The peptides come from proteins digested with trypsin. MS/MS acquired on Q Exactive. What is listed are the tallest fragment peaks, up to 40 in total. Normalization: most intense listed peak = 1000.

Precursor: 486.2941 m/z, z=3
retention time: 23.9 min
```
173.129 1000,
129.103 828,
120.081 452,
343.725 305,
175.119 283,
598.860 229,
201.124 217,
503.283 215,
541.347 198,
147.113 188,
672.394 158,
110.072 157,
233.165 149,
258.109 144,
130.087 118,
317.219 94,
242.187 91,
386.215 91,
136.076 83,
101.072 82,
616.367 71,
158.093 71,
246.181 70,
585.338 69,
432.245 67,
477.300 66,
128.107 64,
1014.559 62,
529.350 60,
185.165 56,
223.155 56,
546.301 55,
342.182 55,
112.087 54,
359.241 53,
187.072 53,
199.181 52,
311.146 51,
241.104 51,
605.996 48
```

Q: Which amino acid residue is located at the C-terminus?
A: R (arginine).

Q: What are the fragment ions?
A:
y1+	175.12
y3+	359.24
y5+	585.34
y8++	477.30
y9++	541.35
y10++	598.86
y11++	672.39
y1-NH3+	158.09
a2+	233.17
imm(R-NH3)	112.09
imm(F)	120.08

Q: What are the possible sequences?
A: LFDKVRLPEIAR (confidence 0.99)

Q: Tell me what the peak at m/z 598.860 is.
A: m/z 598.860 is due to y10++, that is, the last 10 residues (DKVRLPEIAR), charge 2+.

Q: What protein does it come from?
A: Pyruvate:ferredoxin oxidoreductase, beta subunit (porB, A0A0K2G8G1), residues 186 to 197.

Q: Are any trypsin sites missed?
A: 2 altogether: after K4 and R6.